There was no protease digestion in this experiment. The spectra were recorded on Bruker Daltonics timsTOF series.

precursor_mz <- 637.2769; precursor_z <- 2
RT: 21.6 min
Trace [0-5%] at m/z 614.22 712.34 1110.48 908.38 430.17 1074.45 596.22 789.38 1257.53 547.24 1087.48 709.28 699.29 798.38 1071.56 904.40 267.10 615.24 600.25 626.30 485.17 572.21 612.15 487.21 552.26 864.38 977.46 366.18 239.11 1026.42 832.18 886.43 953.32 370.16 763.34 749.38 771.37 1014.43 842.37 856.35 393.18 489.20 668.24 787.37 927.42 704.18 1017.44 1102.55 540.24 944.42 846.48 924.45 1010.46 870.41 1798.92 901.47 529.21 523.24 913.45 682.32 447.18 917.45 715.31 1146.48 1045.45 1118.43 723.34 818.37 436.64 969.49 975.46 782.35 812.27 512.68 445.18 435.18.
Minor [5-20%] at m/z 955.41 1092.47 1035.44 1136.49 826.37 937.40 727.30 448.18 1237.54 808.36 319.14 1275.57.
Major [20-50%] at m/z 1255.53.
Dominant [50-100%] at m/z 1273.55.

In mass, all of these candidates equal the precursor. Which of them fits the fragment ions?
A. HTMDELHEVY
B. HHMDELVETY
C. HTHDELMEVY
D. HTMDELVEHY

D
b and y ions with a match: 12 for A, 3 for B, 5 for C and 14 for D.

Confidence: 99%
Marked peaks:
y2	319.14
y3	448.18
y4	547.24
y6	789.38
y7	904.40
y8	1035.44
y9	1136.49
b2	239.11
b4	485.17
b5	614.22
b6	727.30
b7	826.37
b8	955.41
b9	1092.47
y3-H2O	430.17
y6-H2O	771.37
y8-H2O	1017.44
b5-H2O	596.22
b6-H2O	709.28
b7-H2O	808.36
b8-H2O	937.40
b9-H2O	1074.45
a7	798.38
a8	927.42
precursor	1273.55
int(VEH)	366.18
int(MDEL)	489.20